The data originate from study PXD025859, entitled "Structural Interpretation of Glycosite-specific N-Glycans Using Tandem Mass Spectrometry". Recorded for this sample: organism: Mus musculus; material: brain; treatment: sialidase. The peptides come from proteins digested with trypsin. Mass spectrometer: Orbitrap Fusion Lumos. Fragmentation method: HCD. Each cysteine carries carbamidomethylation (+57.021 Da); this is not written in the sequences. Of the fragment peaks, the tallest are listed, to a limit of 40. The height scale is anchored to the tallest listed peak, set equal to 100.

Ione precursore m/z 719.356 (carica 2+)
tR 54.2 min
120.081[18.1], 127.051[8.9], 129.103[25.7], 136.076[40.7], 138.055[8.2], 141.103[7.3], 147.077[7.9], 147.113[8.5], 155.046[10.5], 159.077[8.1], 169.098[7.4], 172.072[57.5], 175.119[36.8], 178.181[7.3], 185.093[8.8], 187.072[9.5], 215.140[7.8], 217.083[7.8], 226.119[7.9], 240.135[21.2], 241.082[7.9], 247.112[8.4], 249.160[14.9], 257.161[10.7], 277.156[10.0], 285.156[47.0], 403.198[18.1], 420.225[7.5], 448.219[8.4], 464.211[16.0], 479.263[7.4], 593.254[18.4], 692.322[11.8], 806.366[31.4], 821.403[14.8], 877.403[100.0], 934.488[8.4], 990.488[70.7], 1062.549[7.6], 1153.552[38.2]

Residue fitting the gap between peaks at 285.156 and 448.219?
The gap amounts to 163.063; the matching residue is tyrosine (Y) at residue mass 163.063.

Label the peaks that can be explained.
877.403 y8, 990.488 y9, 172.072 b2, 285.156 b3, 136.076 imm Y, 1153.552 y10, 175.119 y1, 806.366 y7, 593.254 y5, 464.211 y4, 249.160 LY-CO internal, 692.322 y6, 257.161 a3, 155.046 b2-NH3, 277.156 LY internal, 448.219 b4, 217.083 ES internal, 420.225 a4

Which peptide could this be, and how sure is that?
GNLYIANVESSDR
Estimated confidence: very strong